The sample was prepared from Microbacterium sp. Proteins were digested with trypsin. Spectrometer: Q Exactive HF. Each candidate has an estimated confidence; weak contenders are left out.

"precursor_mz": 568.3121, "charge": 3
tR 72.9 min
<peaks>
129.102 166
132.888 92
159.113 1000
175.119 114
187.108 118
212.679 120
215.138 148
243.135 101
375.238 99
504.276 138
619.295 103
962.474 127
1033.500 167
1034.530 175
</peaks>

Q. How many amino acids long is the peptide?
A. It has 15 residues.

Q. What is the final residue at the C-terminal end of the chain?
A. Arginine, i.e. R.

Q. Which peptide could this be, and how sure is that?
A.
  SVEILKATEIDESIR (firm)

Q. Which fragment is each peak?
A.
- y1, 175.119
- y3, 375.238
- y4, 504.276
- y5, 619.295
- y8, 962.474
- y9, 1033.500
- b2, 187.108
- a2, 159.113
- EI-CO internal, 215.138
- EI internal, 243.135

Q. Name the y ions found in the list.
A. y1, y3, y4, y5, y8 and y9.

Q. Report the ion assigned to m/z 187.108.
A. m/z 187.108 is b2: the first 2 residues (SV), charge 1+.

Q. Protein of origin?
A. 30S ribosomal protein S13 (rpsM, A0ACD4B4K8, Microbacterium maritypicum), residues 30 to 44.